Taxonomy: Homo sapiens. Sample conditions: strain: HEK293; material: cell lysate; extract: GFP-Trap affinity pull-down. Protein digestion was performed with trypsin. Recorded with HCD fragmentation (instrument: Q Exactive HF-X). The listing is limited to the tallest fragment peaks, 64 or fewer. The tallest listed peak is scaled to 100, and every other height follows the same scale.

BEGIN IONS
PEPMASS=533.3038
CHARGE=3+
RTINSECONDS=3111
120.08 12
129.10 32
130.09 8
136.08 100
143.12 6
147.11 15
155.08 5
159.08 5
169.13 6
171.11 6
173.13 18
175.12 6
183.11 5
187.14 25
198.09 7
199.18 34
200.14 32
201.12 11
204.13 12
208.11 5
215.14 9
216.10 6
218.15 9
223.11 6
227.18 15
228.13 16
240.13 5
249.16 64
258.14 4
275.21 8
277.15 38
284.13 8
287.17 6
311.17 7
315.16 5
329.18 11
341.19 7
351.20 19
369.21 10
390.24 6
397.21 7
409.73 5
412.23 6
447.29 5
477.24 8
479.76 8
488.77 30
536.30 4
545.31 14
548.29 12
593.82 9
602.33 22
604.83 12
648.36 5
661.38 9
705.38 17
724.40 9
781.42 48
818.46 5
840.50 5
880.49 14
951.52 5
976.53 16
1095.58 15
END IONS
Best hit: YLILGSAVGGGYTAKK, probability 99%
Modified residues: none; Intensity explained: 62%; Backbone bonds with an ion: 10 of 15; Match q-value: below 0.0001; Taxon: Homo sapiens; Neutral mass: 1596.890 Da; Residues whose order the peaks leave open: Y1-L2, G5-S6, G10-Y12, T13-A14
Labelled peaks: y1-18 129.10 | y1-17 130.09 | immonium Y 136.08 | LG-28 internal 143.12 | y1 147.11 | SA internal 159.08 | LG internal 171.11 | GSA-18 internal 198.09 | LI-28 internal 199.18 | AK internal 200.14 | GSA internal 216.10 | LI internal 227.18 | AVG internal 228.13 | LGS-18 internal 240.13 | a2 249.16 | LGS internal 258.14 | y2 275.21 | b2 277.15 | GSAV internal 315.16 | LGSA internal 329.18 | b3 390.24 | y4 447.29 | y12(2+) 548.29 | y13(2+) 604.83 | y14(2+) 661.38 | y7 724.40 | y8 781.42 | y9 880.49 | y10 951.52 | y12 1095.58